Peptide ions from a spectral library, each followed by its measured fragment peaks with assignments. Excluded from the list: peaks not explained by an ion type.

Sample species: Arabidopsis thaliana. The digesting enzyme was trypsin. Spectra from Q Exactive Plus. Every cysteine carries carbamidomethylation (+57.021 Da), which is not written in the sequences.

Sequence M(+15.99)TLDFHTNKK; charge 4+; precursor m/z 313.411
110.0711/1000 = imm H
120.0804/597 = imm F
129.1027/759 = y1-H2O
130.0866/288 = y1-NH3
147.1122/368 = y1
185.0905/35 = b2-CH4SO
249.0908/55 = b2
275.2078/101 = y2
305.1793/86 = y5-H2O++
305.6750/20 = y5-NH3++
362.1748/69 = b3
378.7115/36 = y6-H2O++
379.2083/22 = y6-NH3++
387.7146/76 = y6++
389.2460/71 = y3
436.2198/49 = y7-H2O++
436.7215/52 = y7-NH3++
445.2234/170 = y7++
473.2700/20 = y4-NH3
481.2497/75 = internal HTNK
490.3014/145 = y4
609.3390/39 = y5-H2O
627.3619/81 = y5
774.4240/35 = y6
Reliability: confident

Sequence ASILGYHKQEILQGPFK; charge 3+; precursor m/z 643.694
101.0708/126 = imm Q
102.0554/84 = imm E
110.0710/386 = imm H
120.0803/373 = imm F
129.1026/578 = y1-H2O
130.0864/194 = y1-NH3
131.0815/261 = a2
136.0756/345 = imm Y
141.0662/58 = b2-H2O
147.1120/365 = y1
159.0768/400 = b2
244.1642/174 = a3
254.1485/1000 = b3-H2O
272.1585/354 = b3
299.1701/59 = internal LQG
391.2333/199 = y3
448.2522/461 = y4
471.2297/121 = internal LGYH
486.2469/161 = internal GYHK
559.2867/131 = y5-NH3
576.3176/176 = y5
662.8617/253 = y11++
689.3903/292 = y6
744.3965/63 = y12++
764.4030/55 = y13-NH3++
772.9142/602 = y13++
802.4792/179 = y7
820.4532/65 = y14-H2O++
820.9438/65 = y14-NH3++
829.4453/718 = y14++
885.9927/116 = y15++
886.5005/207 = y15++ isotope
929.5132/639 = y16++
1059.6011/261 = y9
1187.6743/219 = y10
Reliability: confident

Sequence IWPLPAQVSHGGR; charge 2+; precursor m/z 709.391
101.0710/56 = imm Q
110.0710/74 = imm H
141.1013/541 = internal PA-CO
158.0917/20 = y1-NH3
159.0919/112 = imm W
169.0960/73 = internal PA
175.1194/114 = y1
183.1495/448 = internal PL-CO
187.1060/24 = internal VS
211.1435/271 = internal PL
228.1347/25 = internal QV
232.1383/18 = y2
272.1761/415 = a2
289.1608/49 = y3
297.1526/76 = internal PAQ
300.1692/577 = b2
370.6898/17 = y7++
396.2211/30 = internal PAQV
397.2252/218 = b3
426.2270/40 = y4
446.2234/23 = y9-NH3++
454.7391/841 = y9++
511.2755/50 = y10++
513.2475/118 = y5
559.8024/297 = y11++
612.3188/108 = y6
644.3354/25 = y12-NH3++
652.8449/69 = y12++
740.3831/89 = y7
811.4105/53 = y8
888.5029/24 = b8-NH3
891.4495/27 = y9-NH3
908.4786/1000 = y9
1021.5543/76 = y10
1101.5676/22 = y11-NH3
1118.6180/713 = y11
Reliability: confident

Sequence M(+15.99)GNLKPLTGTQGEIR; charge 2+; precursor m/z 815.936
102.0554/24 = imm E
158.0917/17 = y1-NH3
159.0768/25 = internal TG
175.1189/213 = y1
186.0882/17 = internal QG
197.1298/52 = internal LT-H2O
205.0640/245 = b2
211.1435/30 = internal PL
212.1014/24 = internal TQ-H2O
215.1400/26 = internal LT
230.1119/19 = internal TQ
242.1860/50 = internal LK
243.1326/19 = internal EI
255.1081/135 = b3-CH4SO
288.2005/104 = y2
291.1101/55 = a3
319.1042/298 = b3
368.1910/81 = b4-CH4SO
404.1925/100 = a4
432.1919/208 = b4
543.2557/52 = b5-NH3
585.2918/44 = y5-NH3
600.3371/16 = y11++
760.3896/49 = y7
770.4327/65 = b7
783.9352/172 = precursor-CH4SO++
806.9138/48 = precursor-H2O++
807.4141/59 = precursor-NH3++
861.4523/52 = y8
974.5246/21 = y9
1071.5680/1000 = y10
1199.6825/98 = y11
Reliability: confident

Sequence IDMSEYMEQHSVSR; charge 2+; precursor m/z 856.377
101.0709/57 = imm Q
102.0554/53 = imm E
104.0531/472 = imm M
110.0710/157 = imm H
136.0757/381 = imm Y
159.1129/51 = internal SV-CO
175.1195/575 = y1
187.1085/51 = internal SV
191.0843/61 = internal MS-CO
201.0682/55 = internal MS-H2O
201.1221/296 = a2
219.0788/260 = internal MS
229.1184/996 = b2
247.0745/58 = internal DM
262.1504/406 = y2
330.1095/157 = internal MSE-H2O
334.1051/182 = internal DMS
348.1214/126 = internal MSE
360.1545/213 = b3
361.2206/205 = y3
429.1765/165 = b4-H2O
447.1907/149 = b4
448.2524/661 = y4
463.1511/171 = internal DMSE
558.2234/115 = b5-H2O
568.7631/196 = y9++
576.2379/121 = b5
585.3074/800 = y5
633.2784/67 = y10++
676.7880/220 = y11++
696.3425/137 = y6-NH3
713.3665/707 = y6
739.2985/60 = b6
742.3198/402 = y12++
799.8292/166 = y13++
824.3908/136 = y7-H2O
842.4210/799 = y7
847.3808/129 = precursor-H2O++
956.4273/53 = y8-NH3
973.4599/1000 = y8
1136.5044/973 = y9
1264.5070/51 = b10
1265.5427/442 = y10
1352.5919/549 = y11
1483.6051/173 = y12
Reliability: confident